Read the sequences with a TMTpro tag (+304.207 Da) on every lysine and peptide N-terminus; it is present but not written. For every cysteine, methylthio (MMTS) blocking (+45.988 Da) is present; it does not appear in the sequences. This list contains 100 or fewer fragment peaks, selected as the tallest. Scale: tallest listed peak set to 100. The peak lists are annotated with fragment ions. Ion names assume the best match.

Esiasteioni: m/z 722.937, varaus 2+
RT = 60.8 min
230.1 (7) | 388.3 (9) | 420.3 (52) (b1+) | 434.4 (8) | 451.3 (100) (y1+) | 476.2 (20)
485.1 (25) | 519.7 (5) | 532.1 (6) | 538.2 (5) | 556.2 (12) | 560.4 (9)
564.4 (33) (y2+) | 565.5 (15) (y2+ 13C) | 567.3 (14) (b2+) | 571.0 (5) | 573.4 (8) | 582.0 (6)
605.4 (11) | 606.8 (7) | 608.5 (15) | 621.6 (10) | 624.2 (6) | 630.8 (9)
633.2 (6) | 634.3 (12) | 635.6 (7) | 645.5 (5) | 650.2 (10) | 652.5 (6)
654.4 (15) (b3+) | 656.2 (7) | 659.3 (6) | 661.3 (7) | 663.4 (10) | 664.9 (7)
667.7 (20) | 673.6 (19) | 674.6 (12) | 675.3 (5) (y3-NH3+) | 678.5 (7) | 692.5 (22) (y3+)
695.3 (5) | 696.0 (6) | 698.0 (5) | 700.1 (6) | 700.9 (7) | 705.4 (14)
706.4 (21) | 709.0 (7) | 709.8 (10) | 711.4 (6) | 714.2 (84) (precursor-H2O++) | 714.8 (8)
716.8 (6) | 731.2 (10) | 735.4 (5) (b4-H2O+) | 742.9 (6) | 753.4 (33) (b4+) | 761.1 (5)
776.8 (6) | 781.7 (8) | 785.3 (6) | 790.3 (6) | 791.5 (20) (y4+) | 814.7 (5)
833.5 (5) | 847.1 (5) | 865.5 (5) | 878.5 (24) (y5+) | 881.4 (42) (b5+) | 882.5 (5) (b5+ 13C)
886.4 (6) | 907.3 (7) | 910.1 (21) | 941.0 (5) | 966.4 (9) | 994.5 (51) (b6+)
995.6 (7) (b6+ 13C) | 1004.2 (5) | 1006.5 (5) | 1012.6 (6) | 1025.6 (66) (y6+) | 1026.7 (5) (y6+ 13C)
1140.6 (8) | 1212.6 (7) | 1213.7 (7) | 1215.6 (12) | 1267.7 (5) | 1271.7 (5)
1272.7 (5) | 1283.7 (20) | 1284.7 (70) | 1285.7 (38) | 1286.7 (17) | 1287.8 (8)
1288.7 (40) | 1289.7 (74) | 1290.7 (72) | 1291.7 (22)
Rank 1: DFSVQIK
Probability: 0.99
Next best: none in contention
PTMs: only the fixed ones; Monoisotopic mass: 1443.8583 Da; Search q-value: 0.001; Observed mass: 1443.859 Da; Stretches of unproven order: none

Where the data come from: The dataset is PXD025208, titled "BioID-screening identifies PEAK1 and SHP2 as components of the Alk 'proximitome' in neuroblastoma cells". Sample from Homo sapiens. Experimental condition: strain: neuroblastoma cell line expressing inducible ALK-BirA*; material: cells; extract: streptavidin pull-down of biotinylated proteins. Proteins were proteolysed with trypsin. Instrument used: Orbitrap Fusion Lumos. Fragmentation used: CID. MS2 resolution: low (0.5 m/z tolerance).